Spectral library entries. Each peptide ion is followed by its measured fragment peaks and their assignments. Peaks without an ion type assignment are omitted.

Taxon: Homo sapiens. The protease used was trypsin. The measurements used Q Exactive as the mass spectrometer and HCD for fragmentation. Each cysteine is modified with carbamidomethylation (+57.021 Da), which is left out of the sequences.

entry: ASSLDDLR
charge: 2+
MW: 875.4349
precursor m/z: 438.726
131.081	23.31 a2
159.077	25.18 b2
175.119	28.72 y1
228.098	15.00 b3-H2O
288.204	100.00 y2
403.228	20.54 y3
518.258	80.99 y4
631.341	32.90 y5
718.372	68.04 y6
805.404	20.88 y7
Estimated confidence: very high, 99%